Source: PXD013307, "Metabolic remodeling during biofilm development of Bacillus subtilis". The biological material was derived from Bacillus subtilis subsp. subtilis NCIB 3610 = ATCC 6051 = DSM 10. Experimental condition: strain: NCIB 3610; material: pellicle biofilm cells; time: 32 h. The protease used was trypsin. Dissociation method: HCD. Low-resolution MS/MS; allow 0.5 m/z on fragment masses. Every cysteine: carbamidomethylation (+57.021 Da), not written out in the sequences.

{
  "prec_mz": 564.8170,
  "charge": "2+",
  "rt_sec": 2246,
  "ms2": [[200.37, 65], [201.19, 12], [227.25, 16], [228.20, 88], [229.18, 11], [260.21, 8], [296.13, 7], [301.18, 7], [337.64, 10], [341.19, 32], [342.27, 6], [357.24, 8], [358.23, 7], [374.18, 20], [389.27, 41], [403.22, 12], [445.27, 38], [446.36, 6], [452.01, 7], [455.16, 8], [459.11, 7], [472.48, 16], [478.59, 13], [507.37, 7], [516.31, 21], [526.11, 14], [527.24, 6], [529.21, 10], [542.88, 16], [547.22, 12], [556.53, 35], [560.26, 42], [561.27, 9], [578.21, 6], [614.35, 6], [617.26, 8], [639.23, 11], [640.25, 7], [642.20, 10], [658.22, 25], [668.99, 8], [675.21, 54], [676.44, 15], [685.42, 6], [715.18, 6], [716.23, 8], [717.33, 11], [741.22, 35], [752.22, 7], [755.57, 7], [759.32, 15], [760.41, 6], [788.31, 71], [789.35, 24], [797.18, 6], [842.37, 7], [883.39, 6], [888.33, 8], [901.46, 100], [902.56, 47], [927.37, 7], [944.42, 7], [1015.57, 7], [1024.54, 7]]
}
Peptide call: NIILDDANLK
Conf.: 0.99
Other contenders: -
Chemical formula: C49H85N13O17
Theoretical neutral mass: 1127.6186 Da
Error: +0.7 ppm
Matched intensity: 50%
Bond coverage: 7 of 9
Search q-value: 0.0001
Species: Bacillus subtilis
Neutral mass: 1127.619 Da
Peak assignments: b2 (228.20) | y2 (260.21) | b3 (341.19) | y3-NH3 (357.24) | y3 (374.18) | y4 (445.27) | y4 M+1 (446.36) | y5 (560.26) | y5 M+1 (561.27) | y6-NH3 (658.22) | y6 (675.21) | y7 (788.31) | y7 M+1 (789.35) | y8-H2O (883.39) | y8 (901.46) | y8 M+1 (902.56)